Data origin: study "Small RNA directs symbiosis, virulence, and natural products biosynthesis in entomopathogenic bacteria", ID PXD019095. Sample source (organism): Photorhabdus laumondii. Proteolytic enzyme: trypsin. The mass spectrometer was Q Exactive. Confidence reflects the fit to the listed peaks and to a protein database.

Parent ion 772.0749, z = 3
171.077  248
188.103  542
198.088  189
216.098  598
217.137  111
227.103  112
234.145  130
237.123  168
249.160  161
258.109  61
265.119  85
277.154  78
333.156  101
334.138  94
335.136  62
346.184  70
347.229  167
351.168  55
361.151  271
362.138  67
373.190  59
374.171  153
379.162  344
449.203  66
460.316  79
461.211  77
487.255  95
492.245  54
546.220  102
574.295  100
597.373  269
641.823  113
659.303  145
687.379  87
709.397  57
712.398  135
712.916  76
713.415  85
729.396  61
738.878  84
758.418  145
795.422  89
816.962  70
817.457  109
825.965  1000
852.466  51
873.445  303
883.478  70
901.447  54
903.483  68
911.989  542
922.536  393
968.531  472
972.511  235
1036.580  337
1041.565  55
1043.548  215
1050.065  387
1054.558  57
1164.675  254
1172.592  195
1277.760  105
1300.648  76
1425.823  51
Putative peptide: NTYLGDPEFIKNPIDHLLSK (very high)
Modifications: none
Molecular formula: C106H164N26O32
Monoisotopic mass: 2313.2005 Da
Precursor mass error: +1.0 ppm
Bond coverage: 15 of 19
Protein match: Glutathione hydrolase proenzyme (ggt, A0A6L9JMZ4)
Residues: 322-341
Species: Photorhabdus laumondii
Order taken from the database: N1-T2, P7-E8, P13-I14, S19-K20
Explained peaks:
a2 188.10
b2-H2O 198.09
b2 216.10
internal PE 227.10
y2 234.15
internal TY-CO 237.12
internal YL-CO 249.16
internal TY 265.12
internal YL 277.15
y3 347.23
a3 351.17
b3-H2O 361.15
b3-NH3 362.14
internal PEF 374.17
b3 379.16
internal YLGD 449.20
y4 460.32
internal PEFI 487.26
b4 492.25
y5 597.37
y6 712.40
y12++ 712.92
y12++ M+1 713.42
internal PEFIKN 729.40
y14-H2O++ 816.96
y14-NH3++ 817.46
y14++ 825.97
y15++ 883.48
y16-NH3++ 903.48
y16++ 911.99
y8 922.54
y17++ 968.53
y9 1036.58
y18++ 1050.07
y10 1164.68
y11 1277.76
Likely also present: MLQEAVDALLDNGR, 2+, precursor 772.89. Ions: y3 346.18, b3 373.19, y4 461.21, y5 574.30, y6 687.38, y7 758.42, y8 873.45, y9 972.51, y10 1043.55, y11 1172.59, y12 1300.65